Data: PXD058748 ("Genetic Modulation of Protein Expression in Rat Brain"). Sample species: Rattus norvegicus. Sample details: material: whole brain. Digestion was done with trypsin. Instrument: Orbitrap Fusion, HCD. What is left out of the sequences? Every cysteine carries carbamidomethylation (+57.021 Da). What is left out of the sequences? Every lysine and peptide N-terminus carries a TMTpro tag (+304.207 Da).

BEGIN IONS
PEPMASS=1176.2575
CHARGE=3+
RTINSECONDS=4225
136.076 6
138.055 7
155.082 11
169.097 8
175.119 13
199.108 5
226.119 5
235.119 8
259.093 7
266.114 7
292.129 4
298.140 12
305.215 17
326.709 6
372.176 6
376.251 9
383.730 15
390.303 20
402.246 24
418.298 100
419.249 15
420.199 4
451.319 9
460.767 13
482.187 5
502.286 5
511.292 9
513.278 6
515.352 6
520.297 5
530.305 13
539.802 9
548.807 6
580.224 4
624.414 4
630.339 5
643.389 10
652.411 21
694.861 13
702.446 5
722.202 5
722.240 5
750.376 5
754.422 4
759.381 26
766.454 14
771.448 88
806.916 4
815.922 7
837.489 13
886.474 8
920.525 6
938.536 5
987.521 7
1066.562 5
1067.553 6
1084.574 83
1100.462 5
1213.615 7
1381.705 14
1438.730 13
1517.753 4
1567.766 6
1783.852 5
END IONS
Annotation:
136.08  immonium Y
155.08  internal GP
169.10  internal PA
175.12  y1+
199.11  internal PT
226.12  internal GPA
235.12  internal PH
259.09  internal EE
298.14  internal PAE
305.22  whole tag
326.71  b3++
372.18  internal EEL
383.73  b4++
390.30  a1+
402.25  y4+
418.30  b1+
419.25  b5++
420.20  internal PHNA
460.77  b6-H2O++
511.29  b7-H2O++
513.28  y5-NH3+
515.35  b2+
520.30  b7++
530.31  y5+
539.80  b8-H2O++
548.81  b8++
624.41  a3+
630.34  b9++
643.39  y6+
652.41  b3+
694.86  b10++
750.38  b11-H2O++
754.42  y8-NH3+
759.38  b11++
766.45  b4+
771.45  y8+
806.92  b12-H2O++
815.92  b12++
837.49  b5+
886.47  y9+
920.53  b6-H2O+
938.54  b6+
987.52  y10+
1066.56  y11-H2O+
1067.55  y11-NH3+
1084.57  y11+
1213.62  y12+
1381.71  y14+
1438.73  y15+
1517.75  b11+
1567.77  y16+
1783.85  y18+
Peptide call: LPHNATTGYEELLSEEGPAEPTDGALQGGLR
How sure: 99%
Intensity explained: 91%
Backbone bonds with an ion: 25 of 30
Protein match: Protein bassoon (Bsn, O88778)